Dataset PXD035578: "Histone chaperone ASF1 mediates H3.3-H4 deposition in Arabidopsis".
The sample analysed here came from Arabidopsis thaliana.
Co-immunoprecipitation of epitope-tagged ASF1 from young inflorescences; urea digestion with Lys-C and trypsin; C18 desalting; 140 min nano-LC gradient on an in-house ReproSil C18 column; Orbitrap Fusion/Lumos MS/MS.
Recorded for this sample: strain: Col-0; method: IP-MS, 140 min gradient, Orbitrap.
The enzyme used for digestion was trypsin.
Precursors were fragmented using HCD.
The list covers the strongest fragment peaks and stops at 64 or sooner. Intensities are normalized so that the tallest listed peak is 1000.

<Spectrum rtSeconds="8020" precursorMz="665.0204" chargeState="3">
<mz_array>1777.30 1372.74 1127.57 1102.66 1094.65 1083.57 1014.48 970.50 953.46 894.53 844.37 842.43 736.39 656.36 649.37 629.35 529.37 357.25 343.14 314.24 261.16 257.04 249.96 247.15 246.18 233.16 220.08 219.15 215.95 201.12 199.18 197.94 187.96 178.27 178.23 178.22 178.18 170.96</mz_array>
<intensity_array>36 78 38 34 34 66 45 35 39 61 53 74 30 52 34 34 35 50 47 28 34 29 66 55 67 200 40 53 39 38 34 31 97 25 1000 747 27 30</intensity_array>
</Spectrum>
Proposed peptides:
1. FLC[Carbamidomethyl]SLDYTVDHIVAIVK (0.90)
Formula: C92H145N21O26S
Theoretical neutral mass: 1992.0390 Da
Mass error: +0.2 ppm
Assignments:
a2	233.16
y2	246.18
b2	261.16
y5	529.37
y11^2	629.35
y8	894.53
y10	1094.65
y12	1372.74